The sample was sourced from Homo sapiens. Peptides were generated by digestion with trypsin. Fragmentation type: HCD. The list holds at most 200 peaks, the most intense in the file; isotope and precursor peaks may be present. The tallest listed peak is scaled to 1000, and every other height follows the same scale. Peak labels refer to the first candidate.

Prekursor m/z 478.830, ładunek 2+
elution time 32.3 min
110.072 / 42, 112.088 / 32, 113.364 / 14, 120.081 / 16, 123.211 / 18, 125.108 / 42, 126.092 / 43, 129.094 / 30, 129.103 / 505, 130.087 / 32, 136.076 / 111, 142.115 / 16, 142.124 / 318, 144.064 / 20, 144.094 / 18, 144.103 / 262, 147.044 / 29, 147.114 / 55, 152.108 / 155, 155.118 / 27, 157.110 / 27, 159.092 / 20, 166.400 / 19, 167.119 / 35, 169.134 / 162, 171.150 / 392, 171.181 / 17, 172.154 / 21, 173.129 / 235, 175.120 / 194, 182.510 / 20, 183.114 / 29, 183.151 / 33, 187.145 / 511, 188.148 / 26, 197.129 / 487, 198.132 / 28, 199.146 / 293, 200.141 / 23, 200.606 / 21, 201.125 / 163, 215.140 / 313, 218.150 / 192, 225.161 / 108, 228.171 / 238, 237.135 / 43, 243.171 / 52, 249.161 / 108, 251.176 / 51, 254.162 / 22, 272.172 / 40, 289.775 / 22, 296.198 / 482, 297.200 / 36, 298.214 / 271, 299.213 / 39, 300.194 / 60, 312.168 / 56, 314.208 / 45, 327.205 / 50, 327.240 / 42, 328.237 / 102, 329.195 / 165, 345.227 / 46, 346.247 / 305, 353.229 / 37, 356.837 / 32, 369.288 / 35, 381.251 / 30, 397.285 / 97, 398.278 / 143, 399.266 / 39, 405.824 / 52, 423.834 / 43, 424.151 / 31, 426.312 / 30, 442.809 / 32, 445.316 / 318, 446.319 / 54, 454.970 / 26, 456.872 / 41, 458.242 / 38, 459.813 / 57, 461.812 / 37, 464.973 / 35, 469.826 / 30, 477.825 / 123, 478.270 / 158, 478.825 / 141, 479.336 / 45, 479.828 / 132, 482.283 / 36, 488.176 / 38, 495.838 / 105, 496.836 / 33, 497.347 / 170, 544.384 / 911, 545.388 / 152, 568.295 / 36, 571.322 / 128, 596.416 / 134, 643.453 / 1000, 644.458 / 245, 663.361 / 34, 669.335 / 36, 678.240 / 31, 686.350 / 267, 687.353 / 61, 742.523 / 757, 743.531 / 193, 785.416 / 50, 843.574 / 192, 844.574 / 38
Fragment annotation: y6 at 643.453, y5 at 544.384, y7 at 742.523, a2 at 187.145, y1-H2O at 129.103, b2-H2O at 197.129, b3-H2O at 296.198, int VV-CO at 171.150, y4 at 445.316, b2 at 215.140, y3 at 346.247, int VV at 199.146, int VVV at 298.214, y6+i at 644.458, int VK at 228.171, y7+i at 743.531, y8 at 843.574, y2 at 218.150, y2-NH3 at 201.125, y5+i at 545.388, int VVKA at 398.278, y3-H2O at 328.237, int VVVV at 397.285, int TVV at 300.194, y1 at 147.114, y4+i at 446.319, b3 at 314.208, int VVK at 327.240, int TVVV at 399.266, y8+i at 844.574, b3-H2O+i at 297.200, y1-NH3 at 130.087, int VVVK at 426.312, parent-H2O^2 at 469.826, b2-H2O+i at 198.132, a2+i at 188.148, y2-H2O at 200.141, int VV-CO+i at 172.154
Assignment: LTVVVVKAK - 99%
PTMs: none; Calculated mass: 955.6430 Da; Source protein: Synaptotagmin-12 (SYT12, Q8IV01); Residues: 300-308; Observed mass: 955.645 Da; Order not fixed by the main ion series: none